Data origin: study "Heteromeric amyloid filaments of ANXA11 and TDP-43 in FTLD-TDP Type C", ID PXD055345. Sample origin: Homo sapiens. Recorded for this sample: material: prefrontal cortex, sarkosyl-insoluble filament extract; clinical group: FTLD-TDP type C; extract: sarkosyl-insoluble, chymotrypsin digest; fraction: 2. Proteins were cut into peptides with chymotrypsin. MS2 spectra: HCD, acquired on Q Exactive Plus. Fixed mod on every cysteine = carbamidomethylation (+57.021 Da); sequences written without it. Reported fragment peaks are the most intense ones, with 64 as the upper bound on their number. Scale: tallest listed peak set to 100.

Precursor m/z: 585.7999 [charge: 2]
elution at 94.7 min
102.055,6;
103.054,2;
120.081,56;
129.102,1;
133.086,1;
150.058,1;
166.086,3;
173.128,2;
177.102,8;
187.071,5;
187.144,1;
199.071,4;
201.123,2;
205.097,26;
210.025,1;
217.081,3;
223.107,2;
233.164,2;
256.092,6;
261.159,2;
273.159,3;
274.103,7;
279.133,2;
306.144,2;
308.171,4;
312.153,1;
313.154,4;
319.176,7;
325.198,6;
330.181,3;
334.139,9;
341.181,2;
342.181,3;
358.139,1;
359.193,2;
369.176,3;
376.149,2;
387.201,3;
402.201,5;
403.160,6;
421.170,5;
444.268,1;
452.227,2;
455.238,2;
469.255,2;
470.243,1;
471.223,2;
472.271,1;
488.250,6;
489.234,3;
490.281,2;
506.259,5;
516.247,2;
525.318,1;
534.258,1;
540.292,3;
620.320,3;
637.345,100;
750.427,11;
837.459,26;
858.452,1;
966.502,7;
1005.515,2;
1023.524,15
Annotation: 102.055 imm E; 120.081 imm F; 166.086 y1; 173.128 internal SL-CO; 177.102 a2; 187.071 internal GE; 199.071 internal ES-H2O; 201.123 internal SL; 205.097 b2; 217.081 internal ES; 256.092 internal GES-H2O; 274.103 internal GES; 306.144 a3; 313.154 y2; 319.176 y5 2+; 325.198 internal PAR; 334.139 b3; 403.160 b4-H2O; 421.170 b4; 452.227 y3-NH3; 469.255 y3; 506.259 a5; 516.247 b5-H2O; 534.258 b5; 540.292 y4; 620.320 y5-NH3; 637.345 y5; 750.427 y6; 837.459 y7; 858.452 b8; 966.502 y8; 1005.515 b9; 1023.524 y9
Suggested sequence: FGESLPARFF
ID confidence: very high
Molecular formula: C57H79N13O14
Theoretical neutral mass: 1169.5869 Da
Mass error: -1.4 ppm
Explained intensity: 83%
Backbone bonds with an ion: 9 of 9
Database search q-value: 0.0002
Source protein: NAD-dependent protein deacetylase sirtuin-2 (SIRT2, Q8IXJ6)
Protein positions: 235-244
Measured neutral mass: 1169.585 Da
Order not fixed by the main ion series: none